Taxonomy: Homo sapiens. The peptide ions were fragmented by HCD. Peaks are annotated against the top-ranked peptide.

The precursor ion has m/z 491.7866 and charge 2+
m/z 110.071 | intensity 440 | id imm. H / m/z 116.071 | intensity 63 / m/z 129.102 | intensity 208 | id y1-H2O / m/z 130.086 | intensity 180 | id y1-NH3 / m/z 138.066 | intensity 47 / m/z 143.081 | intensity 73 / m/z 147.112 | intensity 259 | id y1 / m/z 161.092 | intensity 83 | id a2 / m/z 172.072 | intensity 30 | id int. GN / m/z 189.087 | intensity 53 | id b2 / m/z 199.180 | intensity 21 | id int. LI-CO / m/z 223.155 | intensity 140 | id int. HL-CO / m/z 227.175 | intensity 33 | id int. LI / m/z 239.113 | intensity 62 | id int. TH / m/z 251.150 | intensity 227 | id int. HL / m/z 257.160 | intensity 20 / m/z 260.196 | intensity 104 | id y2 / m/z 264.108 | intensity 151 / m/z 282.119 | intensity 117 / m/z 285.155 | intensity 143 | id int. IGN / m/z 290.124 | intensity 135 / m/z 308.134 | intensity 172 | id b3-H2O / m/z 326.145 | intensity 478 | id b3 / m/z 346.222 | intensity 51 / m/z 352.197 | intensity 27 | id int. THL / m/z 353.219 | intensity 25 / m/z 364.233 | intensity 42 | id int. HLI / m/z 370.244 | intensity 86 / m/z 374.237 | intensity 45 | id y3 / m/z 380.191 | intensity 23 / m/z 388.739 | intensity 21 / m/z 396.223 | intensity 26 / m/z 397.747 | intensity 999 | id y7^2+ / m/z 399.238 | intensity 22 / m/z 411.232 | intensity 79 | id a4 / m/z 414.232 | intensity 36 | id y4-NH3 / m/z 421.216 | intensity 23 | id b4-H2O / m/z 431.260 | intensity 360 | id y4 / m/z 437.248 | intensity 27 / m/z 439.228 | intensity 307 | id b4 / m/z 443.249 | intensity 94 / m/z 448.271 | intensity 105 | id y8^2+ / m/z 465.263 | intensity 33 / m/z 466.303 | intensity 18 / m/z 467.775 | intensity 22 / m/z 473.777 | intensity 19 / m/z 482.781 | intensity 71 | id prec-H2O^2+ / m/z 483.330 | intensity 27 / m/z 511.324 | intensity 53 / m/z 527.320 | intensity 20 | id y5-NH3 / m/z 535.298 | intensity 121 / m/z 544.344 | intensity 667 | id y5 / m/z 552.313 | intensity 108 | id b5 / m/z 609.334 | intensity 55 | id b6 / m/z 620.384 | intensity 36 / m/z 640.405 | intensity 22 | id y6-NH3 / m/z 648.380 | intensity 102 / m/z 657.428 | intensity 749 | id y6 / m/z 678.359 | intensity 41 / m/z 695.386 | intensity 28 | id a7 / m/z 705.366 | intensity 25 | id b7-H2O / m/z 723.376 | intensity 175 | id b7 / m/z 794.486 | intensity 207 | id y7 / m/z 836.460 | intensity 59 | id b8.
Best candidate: STHLIGNIK [confident]
Formula: C43H75N13O13 | Calculated mass: 981.5607 Da | Error: -2.1 ppm | Share of listed intensity explained: 82% | Bond coverage: 8 of 8 | From protein: KICSTOR complex protein ITFG2 (ITFG2, Q969R8) | Protein's organism: Homo sapiens | Observed mass: 981.559 Da | Order not shown by the fragments: none